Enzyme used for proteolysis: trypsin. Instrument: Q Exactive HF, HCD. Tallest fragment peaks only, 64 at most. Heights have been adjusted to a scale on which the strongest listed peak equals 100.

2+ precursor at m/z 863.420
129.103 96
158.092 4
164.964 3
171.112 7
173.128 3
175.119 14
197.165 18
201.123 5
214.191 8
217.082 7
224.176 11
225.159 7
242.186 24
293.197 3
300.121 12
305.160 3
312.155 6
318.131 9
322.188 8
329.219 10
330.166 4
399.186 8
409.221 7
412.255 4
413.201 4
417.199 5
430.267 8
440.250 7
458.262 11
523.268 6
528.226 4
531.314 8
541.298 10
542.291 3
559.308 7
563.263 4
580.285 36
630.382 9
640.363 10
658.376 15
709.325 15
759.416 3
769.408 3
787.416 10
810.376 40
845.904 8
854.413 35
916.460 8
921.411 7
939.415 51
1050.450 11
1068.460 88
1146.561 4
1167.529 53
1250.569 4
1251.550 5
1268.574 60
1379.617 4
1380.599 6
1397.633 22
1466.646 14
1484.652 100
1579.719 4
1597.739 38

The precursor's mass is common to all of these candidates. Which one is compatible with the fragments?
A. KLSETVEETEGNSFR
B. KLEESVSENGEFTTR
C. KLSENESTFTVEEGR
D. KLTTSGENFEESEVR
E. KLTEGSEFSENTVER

The answer is A, KLSETVEETEGNSFR. Looking at matched b and y ions, we get 22 for A, 4 for B, 8 for C, 5 for D and 4 for E.

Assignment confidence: 99%
Annotated peaks:
y13 1484.652
y9 1068.460
y11 1268.574
y10 1167.529
y8 939.415
y7 810.376
y14 1597.739
y5 580.285
precursor-H2O(2+) 854.413
b2 242.186
y12 1397.633
y6 709.325
b6 658.376
y1 175.119
y13-H2O 1466.646
internal SET-H2O 300.121
y9-H2O 1050.450
b2-H2O 224.176
b4 458.262
b3 329.219
b6-H2O 640.363
b7 787.416
b5-H2O 541.298
a6 630.382
internal SET 318.131
a5 531.314
y2 322.188
a4 430.267
a2 214.191
b8 916.460
b2-NH3 225.159
y3 409.221
b5 559.308
internal SE 217.082
b4-H2O 440.250
y8-H2O 921.411
y4 523.268
internal LSE-H2O 312.155
y12-NH3 1380.599
internal LS 201.123
y11-NH3 1251.550
internal SETV 417.199
y12-H2O 1379.617
y5-NH3 563.263
y1-NH3 158.092
y14-H2O 1579.719
internal LSE 330.166
y11-H2O 1250.569
b10 1146.561
b7-H2O 769.408
internal LS-CO 173.128
y2-NH3 305.160
b5-NH3 542.291